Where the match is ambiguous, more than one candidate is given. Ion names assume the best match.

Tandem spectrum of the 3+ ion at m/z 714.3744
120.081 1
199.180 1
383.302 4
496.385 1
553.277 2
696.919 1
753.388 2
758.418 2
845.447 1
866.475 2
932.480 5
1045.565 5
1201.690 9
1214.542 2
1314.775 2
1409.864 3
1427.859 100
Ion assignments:
* 553.277 = y5
* 753.388 = y7
* 866.475 = y8
Top candidate: NTPAM[Oxidation]YVAIQAVLSLYASGR, tentative; or NTP[Oxidation]AMYVAIQAVLSLYASGR, speculative
The peaks do not settle the modification site.
Precursor neutral mass: 2140.101 Da

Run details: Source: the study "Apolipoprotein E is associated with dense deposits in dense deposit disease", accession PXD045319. This sample is of Homo sapiens origin. Conditions of this sample: material: laser-microdissected glomeruli (FFPE kidney biopsy). The digestion used trypsin.